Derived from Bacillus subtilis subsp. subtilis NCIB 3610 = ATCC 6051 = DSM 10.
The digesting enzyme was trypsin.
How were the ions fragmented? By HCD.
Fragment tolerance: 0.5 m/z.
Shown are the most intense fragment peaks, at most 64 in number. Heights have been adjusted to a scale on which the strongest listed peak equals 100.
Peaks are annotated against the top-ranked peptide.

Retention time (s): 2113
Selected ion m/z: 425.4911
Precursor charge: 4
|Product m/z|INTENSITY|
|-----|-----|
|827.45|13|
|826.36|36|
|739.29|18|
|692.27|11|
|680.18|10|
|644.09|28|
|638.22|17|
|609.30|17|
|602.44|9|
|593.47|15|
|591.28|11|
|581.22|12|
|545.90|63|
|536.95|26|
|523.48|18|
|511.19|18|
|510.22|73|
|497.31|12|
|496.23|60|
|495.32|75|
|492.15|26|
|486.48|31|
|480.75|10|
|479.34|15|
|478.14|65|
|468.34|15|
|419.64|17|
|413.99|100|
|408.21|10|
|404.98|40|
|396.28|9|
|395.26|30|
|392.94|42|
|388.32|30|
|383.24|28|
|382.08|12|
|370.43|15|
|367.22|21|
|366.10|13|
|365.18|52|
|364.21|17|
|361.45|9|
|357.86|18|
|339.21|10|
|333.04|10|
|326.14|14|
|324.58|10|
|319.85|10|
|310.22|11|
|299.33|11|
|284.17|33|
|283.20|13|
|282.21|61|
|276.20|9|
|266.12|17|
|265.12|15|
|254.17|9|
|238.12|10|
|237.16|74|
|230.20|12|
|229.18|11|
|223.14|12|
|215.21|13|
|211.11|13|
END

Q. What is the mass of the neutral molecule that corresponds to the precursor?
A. Neutral mass = 4 × (m/z − 1.00728) = 1697.935 Da.

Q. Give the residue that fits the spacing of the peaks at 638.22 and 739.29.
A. The observed gap, 101.07, agrees with the residue mass of threonine (T), 101.05.

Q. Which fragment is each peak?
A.
b2	211.11
a3	254.17
y2-18	266.12
b3	282.21
y2	284.17
a4	367.22
b4	395.26
b4 isotope	396.28
y7^2+	413.99
b9^2+	480.75
y8^2+	495.32
y4	510.22
y4 isotope	511.19
y9^2+	545.90
y10^2+	602.44
b6	609.30
y5	638.22
b12^2+ or y11-18^2+	644.09
y6	739.29
y7	826.36
y7 isotope	827.45

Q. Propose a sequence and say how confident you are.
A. LPAITLTYSTKPEHK (99%)

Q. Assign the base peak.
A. That peak, m/z 413.99, is y7^2+: the last 7 residues (STKPEHK), charge 2+.

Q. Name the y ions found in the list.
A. y2, y4, y5, y6, y7, y8, y9 and y10.